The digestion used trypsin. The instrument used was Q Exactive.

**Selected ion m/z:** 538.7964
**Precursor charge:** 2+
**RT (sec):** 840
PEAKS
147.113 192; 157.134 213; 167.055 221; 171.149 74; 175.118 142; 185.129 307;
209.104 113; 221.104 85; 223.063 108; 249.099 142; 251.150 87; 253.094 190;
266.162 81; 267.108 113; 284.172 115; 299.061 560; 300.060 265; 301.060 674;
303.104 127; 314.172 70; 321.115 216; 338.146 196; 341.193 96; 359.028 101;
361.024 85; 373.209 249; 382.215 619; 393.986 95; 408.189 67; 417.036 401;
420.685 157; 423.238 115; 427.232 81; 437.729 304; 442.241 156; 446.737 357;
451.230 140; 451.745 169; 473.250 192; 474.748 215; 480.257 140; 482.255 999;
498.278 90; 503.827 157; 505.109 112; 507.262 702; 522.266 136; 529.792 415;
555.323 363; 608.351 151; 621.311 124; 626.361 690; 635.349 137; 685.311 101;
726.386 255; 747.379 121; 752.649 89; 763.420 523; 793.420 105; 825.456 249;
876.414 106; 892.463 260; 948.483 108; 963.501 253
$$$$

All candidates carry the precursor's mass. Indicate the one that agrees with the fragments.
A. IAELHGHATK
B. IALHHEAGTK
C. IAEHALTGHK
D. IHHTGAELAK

Choice C (IAEHALTGHK). Matched b and y fragment ions: 9 for A, 6 for B, 18 for C and 5 for D.

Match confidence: high, 99%
Annotation: {"y9++": 482.255, "y6+": 626.361, "y7++": 382.215, "y7+": 763.420, "precursor-H2O++": 529.792, "y5+": 555.323, "y8++": 446.737, "b2+": 185.129, "y8-H2O++": 437.729, "y8+": 892.463, "y9+": 963.501, "y7-H2O++": 373.209, "a2+": 157.134, "int. AEH": 338.146, "y9-H2O++": 473.250, "y1+": 147.113, "y4+": 442.241, "y6-H2O+": 608.351, "int. EH-H2O": 249.099, "b4+": 451.230, "b6+": 635.349, "b5+": 522.266, "y2+": 284.172, "a4+": 423.238, "int. HA": 209.104, "int. EH": 267.108, "b8+": 793.420, "y3+": 341.193, "y2-H2O+": 266.162, "b3+": 314.172}